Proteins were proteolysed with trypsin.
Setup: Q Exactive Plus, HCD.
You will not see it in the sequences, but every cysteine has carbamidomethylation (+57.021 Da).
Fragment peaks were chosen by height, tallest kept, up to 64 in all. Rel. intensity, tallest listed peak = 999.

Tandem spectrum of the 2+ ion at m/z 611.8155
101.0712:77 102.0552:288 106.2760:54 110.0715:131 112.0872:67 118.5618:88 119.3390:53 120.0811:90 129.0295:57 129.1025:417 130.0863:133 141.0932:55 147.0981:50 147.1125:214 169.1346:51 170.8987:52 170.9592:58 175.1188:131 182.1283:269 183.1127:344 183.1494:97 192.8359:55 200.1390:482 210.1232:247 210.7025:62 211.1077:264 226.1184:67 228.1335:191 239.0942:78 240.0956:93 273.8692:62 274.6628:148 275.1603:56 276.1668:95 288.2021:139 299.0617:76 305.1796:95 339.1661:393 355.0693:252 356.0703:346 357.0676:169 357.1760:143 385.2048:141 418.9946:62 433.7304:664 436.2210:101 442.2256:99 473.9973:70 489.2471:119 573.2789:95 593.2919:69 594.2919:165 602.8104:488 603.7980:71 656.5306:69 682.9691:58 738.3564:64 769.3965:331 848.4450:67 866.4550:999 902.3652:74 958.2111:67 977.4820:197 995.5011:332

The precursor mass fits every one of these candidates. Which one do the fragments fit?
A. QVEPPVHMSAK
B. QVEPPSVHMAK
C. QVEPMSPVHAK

A

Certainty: 0.99
Fragment ions:
y1 147.11
y3 305.18
y4 436.22
y5 573.28
y7 769.40
y7²⁺ 385.20
y8 866.46
y8²⁺ 433.73
y9 995.50
b2 228.13
b3 357.18
y1-H2O 129.10
y1-NH3 130.09
y8-H2O 848.45
y9-H2O 977.48
y9-H2O²⁺ 489.25
b2-H2O 210.12
b2-NH3 211.11
b3-H2O 339.17
a1 101.07
a2 200.14
p-H2O²⁺ 602.81
immonium E 102.06
immonium H 110.07